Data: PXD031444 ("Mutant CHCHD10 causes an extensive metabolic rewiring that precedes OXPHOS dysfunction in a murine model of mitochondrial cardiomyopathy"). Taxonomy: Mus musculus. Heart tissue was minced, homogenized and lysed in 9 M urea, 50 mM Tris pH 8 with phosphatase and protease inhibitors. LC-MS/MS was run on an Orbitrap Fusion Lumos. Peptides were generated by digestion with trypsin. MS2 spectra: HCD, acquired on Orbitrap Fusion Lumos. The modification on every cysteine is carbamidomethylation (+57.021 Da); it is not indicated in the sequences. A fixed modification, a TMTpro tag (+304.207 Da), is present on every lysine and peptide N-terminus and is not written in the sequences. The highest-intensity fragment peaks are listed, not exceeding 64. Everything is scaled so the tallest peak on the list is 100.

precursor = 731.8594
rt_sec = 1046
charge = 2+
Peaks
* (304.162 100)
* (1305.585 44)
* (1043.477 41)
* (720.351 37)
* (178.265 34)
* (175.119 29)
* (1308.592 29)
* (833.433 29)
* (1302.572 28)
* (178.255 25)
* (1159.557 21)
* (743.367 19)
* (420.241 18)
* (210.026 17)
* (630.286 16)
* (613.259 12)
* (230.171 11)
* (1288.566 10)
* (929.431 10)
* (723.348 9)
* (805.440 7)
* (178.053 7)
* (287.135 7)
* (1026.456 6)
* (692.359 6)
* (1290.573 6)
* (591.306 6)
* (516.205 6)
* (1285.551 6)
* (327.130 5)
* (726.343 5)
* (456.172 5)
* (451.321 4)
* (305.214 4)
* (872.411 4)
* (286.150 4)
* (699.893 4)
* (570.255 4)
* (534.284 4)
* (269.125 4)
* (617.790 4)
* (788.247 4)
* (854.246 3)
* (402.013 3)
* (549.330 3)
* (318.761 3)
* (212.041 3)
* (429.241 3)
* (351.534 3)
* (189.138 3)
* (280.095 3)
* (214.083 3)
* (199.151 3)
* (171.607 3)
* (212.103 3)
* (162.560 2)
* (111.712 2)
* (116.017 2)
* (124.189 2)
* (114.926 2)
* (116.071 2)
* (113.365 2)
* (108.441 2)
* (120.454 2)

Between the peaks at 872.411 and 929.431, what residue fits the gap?
That is a gap of 57.020, so it matches glycine (G) (residue mass 57.021).

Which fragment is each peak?
y1 +R = 175.119, y2 +E = 304.162, y5 +PND = 630.286, y6 +L = 743.367, y7 +E = 872.411, y8 +G = 929.431, y9 +N = 1043.477, b1 +D = 420.241, b2 +N = 534.284, b3 +G = 591.306, b4 +E = 720.351, b5 +L = 833.433, b8 +PND = 1159.557, y2-H2O = 286.150, y2-NH3 = 287.135, y4-NH3 = 516.205, y5-NH3 = 613.259, y6-NH3 = 726.343, y9-NH3 = 1026.456, a5 = 805.440, precursor-NH3++ = 723.348, internal PN = 212.103, internal PND = 327.130, internal PNDE = 456.172, cleaved tag = 305.214

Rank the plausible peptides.
#1 DNGELPNDER, confident, 99%